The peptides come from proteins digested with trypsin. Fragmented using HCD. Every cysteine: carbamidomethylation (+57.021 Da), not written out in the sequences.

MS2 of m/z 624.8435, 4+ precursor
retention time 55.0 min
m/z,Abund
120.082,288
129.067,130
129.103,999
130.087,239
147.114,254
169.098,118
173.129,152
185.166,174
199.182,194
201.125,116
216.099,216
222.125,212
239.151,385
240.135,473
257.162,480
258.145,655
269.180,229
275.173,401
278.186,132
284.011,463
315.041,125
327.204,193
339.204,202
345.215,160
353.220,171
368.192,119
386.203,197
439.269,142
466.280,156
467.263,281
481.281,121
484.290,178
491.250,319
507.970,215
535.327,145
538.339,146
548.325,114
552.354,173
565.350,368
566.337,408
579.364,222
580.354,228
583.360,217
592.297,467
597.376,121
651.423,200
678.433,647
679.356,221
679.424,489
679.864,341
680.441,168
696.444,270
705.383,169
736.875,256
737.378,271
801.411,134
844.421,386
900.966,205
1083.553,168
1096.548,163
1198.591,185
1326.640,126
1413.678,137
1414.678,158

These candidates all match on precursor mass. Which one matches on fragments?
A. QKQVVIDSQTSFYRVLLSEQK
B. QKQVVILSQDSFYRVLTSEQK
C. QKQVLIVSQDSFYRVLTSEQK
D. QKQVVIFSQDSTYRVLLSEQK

Answer: B

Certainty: high, 99%
Labelled peaks: 120.08 (Imm-F); 129.10 (y1-18); 130.09 (y1-17); 147.11 (y1); 173.13 (LS-28 internal); 201.13 (LS internal); 216.10 (SQ internal); 239.15 (b2-18); 240.14 (b2-17); 257.16 (b2); 258.15 (y2-17); 275.17 (y2); 327.20 (QVV internal); 368.19 (b3-17); 386.20 (y3-18); 466.28 (b4-18); 467.26 (b4-17); 484.29 (b4); 491.25 (y4); 565.35 (b5-18); 566.34 (b5-17); 583.36 (b5); 592.30 (y5); 678.43 (b6-18); 679.36 (y11^2+); 679.42 (b6-17); 679.86 (y11^2+ isotope); 696.44 (b6); 705.38 (y6); 736.88 (y12^2+); 737.38 (y12^2+ isotope); 844.42 (y14^2+); 900.97 (y15^2+)